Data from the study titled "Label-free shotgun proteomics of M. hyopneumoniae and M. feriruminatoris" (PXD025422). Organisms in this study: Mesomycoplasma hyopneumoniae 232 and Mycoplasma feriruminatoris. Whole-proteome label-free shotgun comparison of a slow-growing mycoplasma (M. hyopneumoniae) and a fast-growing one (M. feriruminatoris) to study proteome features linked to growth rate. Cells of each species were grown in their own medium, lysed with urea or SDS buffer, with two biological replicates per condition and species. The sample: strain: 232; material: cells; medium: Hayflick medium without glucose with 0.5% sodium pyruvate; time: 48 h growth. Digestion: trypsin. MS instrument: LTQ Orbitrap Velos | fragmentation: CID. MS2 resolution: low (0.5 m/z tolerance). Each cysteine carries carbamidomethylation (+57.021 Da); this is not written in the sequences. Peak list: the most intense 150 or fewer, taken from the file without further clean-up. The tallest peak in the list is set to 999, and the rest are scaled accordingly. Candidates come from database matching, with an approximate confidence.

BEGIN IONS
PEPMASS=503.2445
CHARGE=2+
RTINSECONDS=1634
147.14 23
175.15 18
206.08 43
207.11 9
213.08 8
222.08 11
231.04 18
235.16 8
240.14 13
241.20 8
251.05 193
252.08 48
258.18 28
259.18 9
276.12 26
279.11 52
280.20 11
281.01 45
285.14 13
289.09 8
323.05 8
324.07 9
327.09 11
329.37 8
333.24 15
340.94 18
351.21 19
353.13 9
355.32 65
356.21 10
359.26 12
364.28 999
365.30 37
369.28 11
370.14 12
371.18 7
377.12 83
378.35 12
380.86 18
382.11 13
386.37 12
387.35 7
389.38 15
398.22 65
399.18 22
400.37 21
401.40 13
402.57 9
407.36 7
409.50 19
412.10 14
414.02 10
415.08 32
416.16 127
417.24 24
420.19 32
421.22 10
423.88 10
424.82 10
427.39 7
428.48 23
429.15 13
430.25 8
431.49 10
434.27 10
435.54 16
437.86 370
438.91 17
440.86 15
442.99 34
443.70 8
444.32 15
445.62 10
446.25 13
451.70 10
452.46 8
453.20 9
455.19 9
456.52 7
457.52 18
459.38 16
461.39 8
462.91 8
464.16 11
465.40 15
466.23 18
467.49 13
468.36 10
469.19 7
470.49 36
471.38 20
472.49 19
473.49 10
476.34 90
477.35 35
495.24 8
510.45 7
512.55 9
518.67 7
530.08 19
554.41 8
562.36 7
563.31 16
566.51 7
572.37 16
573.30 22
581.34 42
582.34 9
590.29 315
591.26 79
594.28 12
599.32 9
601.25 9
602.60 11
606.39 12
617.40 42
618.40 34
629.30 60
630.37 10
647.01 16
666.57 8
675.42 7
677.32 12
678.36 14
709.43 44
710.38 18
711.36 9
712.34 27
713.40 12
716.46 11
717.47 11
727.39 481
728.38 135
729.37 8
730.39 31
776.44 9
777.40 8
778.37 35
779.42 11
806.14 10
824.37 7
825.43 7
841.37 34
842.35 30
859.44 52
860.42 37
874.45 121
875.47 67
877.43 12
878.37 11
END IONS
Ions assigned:
| m/z | ion |
|---|---|
| 147.14 | y1 +K |
| 276.12 | y2 +E |
| 377.12 | y3 +T |
| 476.34 | y4 +V |
| 590.29 | y5 +N |
| 727.39 | y6 +H |
| 364.28 | y6++ |
| 874.45 | y7 +F |
| 437.86 | y7++ |
| 279.11 | b2 +MF |
| 416.16 | b3 +H |
| 629.30 | b5 +NV |
| 730.39 | b6 +T |
| 859.44 | b7 +E |
| 258.18 | y2-H2O |
| 573.30 | y5-NH3 |
| 709.43 | y6-H2O |
| 398.22 | b3-H2O |
| 712.34 | b6-H2O |
| 841.37 | b7-H2O |
| 251.05 | a2 |
| 417.24 | b3 isotope |
| 477.35 | y4 isotope |
| 591.26 | y5 isotope |
| 630.37 | b5 isotope |
| 710.38 | y6-H2O isotope |
| 713.40 | b6-H2O isotope |
| 728.38 | y6 isotope |
| 875.47 | y7 isotope |
Top hit: MFHNVTEK
Est. probability: 0.99
Alternative assignments: none
Modifications: none
Formula: C44H68N12O13S
Theoretical neutral mass: 1004.4750 Da
Precursor mass error: -0.5 ppm
Intensity explained: 67%
From protein: NADH oxidase (NOxase) (nox, Q601A3)
Residues whose order the peaks leave open: none